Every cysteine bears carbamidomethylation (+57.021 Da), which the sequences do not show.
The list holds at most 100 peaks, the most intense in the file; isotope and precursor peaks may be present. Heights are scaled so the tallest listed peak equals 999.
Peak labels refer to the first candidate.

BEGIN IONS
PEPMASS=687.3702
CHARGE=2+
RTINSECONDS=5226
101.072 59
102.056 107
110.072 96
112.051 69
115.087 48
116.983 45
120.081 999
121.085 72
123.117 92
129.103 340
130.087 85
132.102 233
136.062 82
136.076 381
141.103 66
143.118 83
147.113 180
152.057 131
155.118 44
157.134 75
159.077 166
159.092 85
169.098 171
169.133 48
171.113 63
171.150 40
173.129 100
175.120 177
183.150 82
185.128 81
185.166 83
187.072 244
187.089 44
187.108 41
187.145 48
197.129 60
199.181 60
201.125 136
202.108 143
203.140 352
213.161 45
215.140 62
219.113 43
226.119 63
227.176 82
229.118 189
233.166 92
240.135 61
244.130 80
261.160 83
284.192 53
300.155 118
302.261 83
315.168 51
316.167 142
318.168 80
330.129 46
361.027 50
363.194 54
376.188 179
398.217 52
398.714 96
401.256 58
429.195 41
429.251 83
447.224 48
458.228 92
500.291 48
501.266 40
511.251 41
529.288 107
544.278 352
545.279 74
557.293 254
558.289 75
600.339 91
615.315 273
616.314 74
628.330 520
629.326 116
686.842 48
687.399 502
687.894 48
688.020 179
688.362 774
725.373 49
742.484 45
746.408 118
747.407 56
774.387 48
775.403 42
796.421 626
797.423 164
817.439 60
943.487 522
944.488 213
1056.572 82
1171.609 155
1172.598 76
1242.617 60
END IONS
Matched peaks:
ion	m/z
y1 +L	132.102
y2 +A	203.140
y3 +D	318.168
y7	746.408
y8 +A	817.439
b2 +KD	244.130
b4 +DV	458.228
b5 +V	557.293
b6 +A	628.330
b7 +P	725.373
b7++	363.194
b8 +A	796.421
b8++	398.714
b9 +F	943.487
b10 +L	1056.572
b11 +D	1171.609
y2-H2O	185.128
y3-H2O	300.155
b2-H2O	226.119
a6	600.339
internal AP-CO	141.103
internal VA-CO	143.118
internal DA-CO	159.077
internal AP	169.098
internal VA	171.113
internal DA	187.072
internal LD-CO	201.125
internal AF	219.113
internal LD	229.118
internal FL-CO	233.166
internal APA	240.135
internal FL	261.160
internal PAF	316.167
internal DDV	330.129
internal FLD	376.188
internal DDVV	429.195
internal PAFL	429.251
internal AFLD	447.224
internal PAFLD	544.278
internal PAFLDA	615.315
F immonium	120.081
F immonium iso1	121.085
internal PAFLD iso1	545.279
internal PAFLDA iso1	616.314
y7 iso1	747.407
b8 iso1	797.423
b9 iso1	944.488
Peptide call: KDDVVAPAFLDAL
Probability correct: 0.99
Modified residues: none; Mass error: +1.5 ppm; Matched intensity: 59%; Backbone bonds with an ion: 10 of 12; Protein's organism: Ectocarpus siliculosus; Precursor neutral mass: 1372.726 Da; Specificity: one end was not made by the enzyme

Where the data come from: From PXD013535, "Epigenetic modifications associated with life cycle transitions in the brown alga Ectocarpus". The biological source of the sample is Ectocarpus siliculosus. Experimental condition: strain: Ec32; material: histones from isolated nuclei; extract: acid-extracted histones, SDS-PAGE gel band, protease digest. Enzyme used for proteolysis: trypsin. Instrument = Q Exactive HF-X; fragmentation = HCD.